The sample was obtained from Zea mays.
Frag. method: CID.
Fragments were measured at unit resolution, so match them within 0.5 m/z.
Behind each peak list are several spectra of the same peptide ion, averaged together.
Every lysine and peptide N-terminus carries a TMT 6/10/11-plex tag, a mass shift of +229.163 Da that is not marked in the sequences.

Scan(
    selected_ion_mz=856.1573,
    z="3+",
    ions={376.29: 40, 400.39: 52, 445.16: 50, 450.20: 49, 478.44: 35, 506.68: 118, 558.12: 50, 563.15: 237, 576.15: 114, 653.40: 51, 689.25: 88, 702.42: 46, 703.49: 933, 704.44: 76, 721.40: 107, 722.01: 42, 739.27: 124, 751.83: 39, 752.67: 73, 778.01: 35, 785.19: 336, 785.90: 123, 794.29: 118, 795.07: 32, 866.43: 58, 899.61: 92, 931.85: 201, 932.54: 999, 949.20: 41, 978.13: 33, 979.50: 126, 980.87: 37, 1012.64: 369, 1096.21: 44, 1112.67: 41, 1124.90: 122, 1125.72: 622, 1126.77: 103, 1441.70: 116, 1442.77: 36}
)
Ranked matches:
* GLPGVVFILPDSYLYPETK	99%
PTMs: only the fixed ones | Chemical formula: C118[13C]8H194N22[15N]2O32 | Share of listed intensity explained: 69% | Bond coverage: 10 of 18 | Residues the ladder does not order: G1-L2, P3-V5, P10-Y13, P16-T18
Explained peaks: {"376.29": "y1", "703.49": "y4", "866.43": "y5", "979.50": "y6", "1441.70": "y10", "721.40": "y10 2+", "778.01": "y11 2+", "400.39": "b2", "653.40": "b5", "752.67": "b6", "899.61": "b7", "1012.64": "b8", "1125.72": "b9", "794.29": "b13 2+", "932.54": "b15 2+", "1096.21": "b18 2+", "785.90": "b13-H2O 2+ or b13-NH3 2+", "704.44": "y4 iso1", "1126.77": "b9 iso1", "1442.77": "y10 iso1"}